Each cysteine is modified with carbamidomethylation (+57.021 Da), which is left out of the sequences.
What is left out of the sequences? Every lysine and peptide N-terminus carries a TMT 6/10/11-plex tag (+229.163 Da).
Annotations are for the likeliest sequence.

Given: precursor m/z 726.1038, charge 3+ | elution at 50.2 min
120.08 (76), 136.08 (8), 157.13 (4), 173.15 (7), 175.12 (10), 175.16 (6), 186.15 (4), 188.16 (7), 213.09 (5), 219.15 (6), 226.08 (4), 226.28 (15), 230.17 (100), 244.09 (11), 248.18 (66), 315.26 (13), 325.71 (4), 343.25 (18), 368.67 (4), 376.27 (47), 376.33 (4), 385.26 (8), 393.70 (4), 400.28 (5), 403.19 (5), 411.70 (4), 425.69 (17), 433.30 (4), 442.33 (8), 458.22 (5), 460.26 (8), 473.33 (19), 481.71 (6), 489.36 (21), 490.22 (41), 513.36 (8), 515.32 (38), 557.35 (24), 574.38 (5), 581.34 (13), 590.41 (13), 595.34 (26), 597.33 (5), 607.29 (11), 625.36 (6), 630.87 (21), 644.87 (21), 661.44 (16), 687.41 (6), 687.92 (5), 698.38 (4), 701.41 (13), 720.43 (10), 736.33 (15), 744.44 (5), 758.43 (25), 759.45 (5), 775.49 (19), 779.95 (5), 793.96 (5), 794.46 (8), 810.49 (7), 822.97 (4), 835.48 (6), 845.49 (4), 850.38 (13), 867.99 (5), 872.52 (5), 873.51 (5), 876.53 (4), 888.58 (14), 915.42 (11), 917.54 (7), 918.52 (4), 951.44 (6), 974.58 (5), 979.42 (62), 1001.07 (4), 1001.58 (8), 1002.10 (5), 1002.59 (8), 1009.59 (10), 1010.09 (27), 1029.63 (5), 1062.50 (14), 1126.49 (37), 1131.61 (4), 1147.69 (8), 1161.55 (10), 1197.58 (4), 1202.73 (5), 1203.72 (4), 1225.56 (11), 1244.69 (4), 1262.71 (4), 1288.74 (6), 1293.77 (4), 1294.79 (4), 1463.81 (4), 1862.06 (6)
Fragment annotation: 376.27 y1+ +K | 489.36 y2+ +L | 590.41 y3+ +T | 661.44 y4+ +A | 775.49 y5+ +N | 888.58 y6+ +L | 1147.69 y8+ +CV | 1262.71 y9+ +D | 810.49 y10++ +K | 867.99 y11++ +D | 917.54 y12++ +V | 343.25 b1+ +L | 442.33 b2+ +V | 557.35 b3+ +D | 1029.63 b5+ +KD | 515.32 b5++ | 595.34 b6++ +C | 1288.74 b7+ +V | 644.87 b7++ | 701.41 b8++ +L | 758.43 b9++ +N | 793.96 b10++ +A | 1244.69 y9-H2O+ | 835.48 b11-H2O++ | 315.26 a1+ | 720.43 precursor-NH3+++ | 230.17 intact tag | 794.46 b10++ 13C
Proposed sequence: LVDKDCVLNATLK (prob. 99%)
Chemical formula: C88[13C]12H173N20[15N]3O27S
Matched intensity: 39%
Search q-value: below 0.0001
Organism: Homo sapiens

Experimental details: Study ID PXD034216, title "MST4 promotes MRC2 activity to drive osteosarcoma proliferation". Organism(s): Homo sapiens. Sample details: strain: SaOS-2; material: osteosarcoma cells; tmt mix: MST4 overexpression and empty vector control, three replicates each. Protein digestion was performed with trypsin. Mass spectrometer: Orbitrap Fusion. Fragmentation method: HCD.